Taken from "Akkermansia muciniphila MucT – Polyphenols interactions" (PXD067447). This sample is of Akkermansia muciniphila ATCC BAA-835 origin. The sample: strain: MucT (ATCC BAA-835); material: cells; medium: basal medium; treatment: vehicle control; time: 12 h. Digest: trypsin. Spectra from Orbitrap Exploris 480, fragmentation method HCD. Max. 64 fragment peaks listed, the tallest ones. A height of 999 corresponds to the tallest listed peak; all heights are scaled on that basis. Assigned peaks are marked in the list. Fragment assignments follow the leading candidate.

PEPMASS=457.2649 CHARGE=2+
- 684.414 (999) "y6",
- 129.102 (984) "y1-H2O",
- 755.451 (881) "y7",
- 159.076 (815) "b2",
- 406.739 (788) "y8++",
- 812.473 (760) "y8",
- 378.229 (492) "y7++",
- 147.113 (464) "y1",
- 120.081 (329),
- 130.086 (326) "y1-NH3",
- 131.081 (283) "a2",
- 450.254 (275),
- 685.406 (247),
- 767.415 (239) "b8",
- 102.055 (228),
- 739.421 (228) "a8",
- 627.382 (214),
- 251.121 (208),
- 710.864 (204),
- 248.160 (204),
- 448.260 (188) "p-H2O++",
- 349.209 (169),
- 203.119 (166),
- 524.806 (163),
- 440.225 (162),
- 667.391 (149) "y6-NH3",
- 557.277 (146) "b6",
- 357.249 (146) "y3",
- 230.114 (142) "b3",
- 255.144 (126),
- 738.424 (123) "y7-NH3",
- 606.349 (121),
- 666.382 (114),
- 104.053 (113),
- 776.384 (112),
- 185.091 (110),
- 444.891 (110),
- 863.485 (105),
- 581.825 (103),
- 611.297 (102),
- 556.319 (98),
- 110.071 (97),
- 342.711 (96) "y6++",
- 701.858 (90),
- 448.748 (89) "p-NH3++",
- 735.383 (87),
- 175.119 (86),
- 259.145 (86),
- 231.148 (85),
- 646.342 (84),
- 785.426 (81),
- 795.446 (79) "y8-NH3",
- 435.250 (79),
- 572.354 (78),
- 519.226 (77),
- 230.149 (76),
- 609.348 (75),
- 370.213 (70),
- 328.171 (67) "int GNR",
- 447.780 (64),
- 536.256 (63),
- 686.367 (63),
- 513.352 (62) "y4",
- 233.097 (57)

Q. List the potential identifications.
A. TGAGNRPLK
Probability: 99%

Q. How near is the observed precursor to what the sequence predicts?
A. Expected m/z 457.2643; deviation +1.2 ppm.

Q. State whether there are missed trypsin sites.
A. Missed sites: 0.